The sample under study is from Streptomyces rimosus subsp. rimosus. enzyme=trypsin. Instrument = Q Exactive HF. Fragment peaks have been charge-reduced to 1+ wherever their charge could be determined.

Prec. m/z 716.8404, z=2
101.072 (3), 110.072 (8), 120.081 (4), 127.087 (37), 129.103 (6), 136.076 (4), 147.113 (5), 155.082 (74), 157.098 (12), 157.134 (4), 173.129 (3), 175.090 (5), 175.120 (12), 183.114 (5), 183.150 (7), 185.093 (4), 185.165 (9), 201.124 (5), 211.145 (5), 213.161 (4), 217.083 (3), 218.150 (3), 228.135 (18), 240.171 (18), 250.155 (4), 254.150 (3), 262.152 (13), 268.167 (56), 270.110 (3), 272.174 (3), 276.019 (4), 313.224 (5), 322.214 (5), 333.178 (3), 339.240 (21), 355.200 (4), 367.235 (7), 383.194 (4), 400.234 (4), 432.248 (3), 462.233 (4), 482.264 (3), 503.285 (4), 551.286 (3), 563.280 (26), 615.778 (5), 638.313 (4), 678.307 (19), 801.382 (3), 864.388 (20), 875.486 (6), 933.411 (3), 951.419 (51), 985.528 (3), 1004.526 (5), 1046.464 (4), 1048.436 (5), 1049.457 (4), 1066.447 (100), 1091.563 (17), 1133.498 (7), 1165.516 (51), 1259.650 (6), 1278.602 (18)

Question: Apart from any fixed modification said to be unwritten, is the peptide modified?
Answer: None.

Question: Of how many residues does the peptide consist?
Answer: Length: 13 residues.

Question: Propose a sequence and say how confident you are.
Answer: GPLVDSWDTAESR
P(correct): 99%

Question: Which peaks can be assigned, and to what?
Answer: 127.087 (a2), 155.082 (b2), 175.120 (y1), 183.150 (internal PL-28), 185.165 (internal LV-28), 211.145 (internal PL), 213.161 (internal LV), 217.083 (internal DT), 240.171 (a3), 250.155 (b3-18), 262.152 (y2), 268.167 (b3), 339.240 (a4), 367.235 (b4), 462.233 (y4), 482.264 (b5), 551.286 (b6-18), 563.280 (y5), 678.307 (y6), 864.388 (y7), 933.411 (y8-18), 951.419 (y8), 1048.436 (y9-18), 1066.447 (y9), 1165.516 (y10), 1278.602 (y11)

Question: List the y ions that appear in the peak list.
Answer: y1, y2, y4, y5, y6, y7, y8, y9, y10 and y11.

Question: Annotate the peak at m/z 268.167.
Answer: The ion b3 accounts for m/z 268.167: the first 3 residues (GPL), charge 1+.

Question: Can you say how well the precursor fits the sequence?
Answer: Calc. m/z 716.8388, error +2.2 ppm.

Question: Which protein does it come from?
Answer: Endonuclease/Exonuclease/phosphatase family protein (SRIMR7_36410, A0ABY3ZBU9), residues 252 to 264.